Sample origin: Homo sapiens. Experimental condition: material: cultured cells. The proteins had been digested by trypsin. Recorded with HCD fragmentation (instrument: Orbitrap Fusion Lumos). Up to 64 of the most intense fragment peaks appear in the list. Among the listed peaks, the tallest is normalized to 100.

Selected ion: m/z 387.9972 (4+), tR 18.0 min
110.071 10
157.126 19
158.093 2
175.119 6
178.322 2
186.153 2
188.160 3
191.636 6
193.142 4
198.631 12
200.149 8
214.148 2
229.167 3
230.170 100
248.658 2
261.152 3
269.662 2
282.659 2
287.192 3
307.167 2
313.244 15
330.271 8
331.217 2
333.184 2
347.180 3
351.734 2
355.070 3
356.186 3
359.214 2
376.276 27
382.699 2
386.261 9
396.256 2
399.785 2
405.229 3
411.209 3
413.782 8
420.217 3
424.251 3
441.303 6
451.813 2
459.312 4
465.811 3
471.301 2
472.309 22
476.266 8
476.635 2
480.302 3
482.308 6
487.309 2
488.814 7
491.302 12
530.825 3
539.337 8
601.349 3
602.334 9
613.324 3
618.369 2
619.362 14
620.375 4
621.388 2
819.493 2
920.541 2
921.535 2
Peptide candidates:
1) NK(+229.16)TK(+229.16)QDK(+229.16) (0.99)
Modified residues: a TMT 6/10/11-plex tag on K2, a TMT 6/10/11-plex tag on K4 and a TMT 6/10/11-plex tag on K7
Formula: C59[13C]12H124N15[15N]3O19
Matched intensity: 49%
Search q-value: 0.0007
Protein's organism: Homo sapiens
Measured neutral mass: 1547.960 Da
Order not fixed by the main ion series: N1-K2
Matched peaks: intact tag (230.170); y1 (376.276); b4++ (465.811); b2 (472.309); y4-NH3++ (480.302); y4++ (488.814); y2 (491.302); y5-NH3++ (530.825); y5++ (539.337); y3-H2O (601.349); y3-NH3 (602.334); y3 (619.362)